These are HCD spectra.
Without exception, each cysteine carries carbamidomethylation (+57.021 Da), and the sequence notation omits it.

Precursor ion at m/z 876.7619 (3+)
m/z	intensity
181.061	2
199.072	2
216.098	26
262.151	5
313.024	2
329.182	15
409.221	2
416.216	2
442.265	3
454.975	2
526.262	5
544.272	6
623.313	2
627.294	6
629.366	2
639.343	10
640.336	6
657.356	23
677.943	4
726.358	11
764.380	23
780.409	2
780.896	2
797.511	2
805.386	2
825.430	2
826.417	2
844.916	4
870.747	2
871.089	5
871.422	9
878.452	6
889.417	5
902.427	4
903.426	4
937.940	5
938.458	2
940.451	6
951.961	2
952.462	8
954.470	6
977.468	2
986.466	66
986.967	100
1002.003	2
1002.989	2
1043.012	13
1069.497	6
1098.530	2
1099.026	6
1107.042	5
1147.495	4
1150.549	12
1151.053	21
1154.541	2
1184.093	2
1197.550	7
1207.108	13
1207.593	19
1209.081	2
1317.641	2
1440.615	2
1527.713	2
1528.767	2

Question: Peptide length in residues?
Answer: 24 amino acid residues.

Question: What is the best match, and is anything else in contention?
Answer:
  SQLSQLPPHSIDQGAEDVVM[+15.9949]AFSR	very strong, 99%

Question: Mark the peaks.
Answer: 199.072 b2-NH3, 216.098 b2, 262.151 y2, 329.182 b3, 409.221 y3, 416.216 b4, 442.265 int. LSQL, 526.262 b5-H2O, 544.272 b5, 627.294 y5, 629.366 a6, 639.343 b6-H2O, 640.336 b6-NH3, 657.356 b6, 726.358 y6, 780.409 b15²⁺, 825.430 y7, 844.916 b16²⁺, 870.747 prec-H2O³⁺, 871.089 prec-NH3³⁺, 871.422 prec-NH3³⁺ 13C, 889.417 y16²⁺, 902.427 b17²⁺, 937.940 y17²⁺, 940.451 y8, 951.961 b18²⁺, 954.470 y18-CH4SO²⁺, 977.468 y18-H2O²⁺, 986.466 y18²⁺, 986.967 y18²⁺ 13C, 1043.012 y19²⁺, 1069.497 y9, 1098.530 y20-NH3²⁺, 1099.026 y20-NH3²⁺ 13C, 1107.042 y20²⁺, 1150.549 y21²⁺, 1151.053 y21²⁺ 13C, 1197.550 y11, 1207.108 y22²⁺

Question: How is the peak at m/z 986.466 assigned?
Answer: The identity of the m/z 986.466 peak is y18²⁺: the last 18 residues (PPHSIDQGAEDVVMAFSR), charge 2+.

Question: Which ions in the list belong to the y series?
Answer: y2, y3, y5, y6, y7, y8, y9, y11, y16, y17, y18, y19, y20, y21 and y22.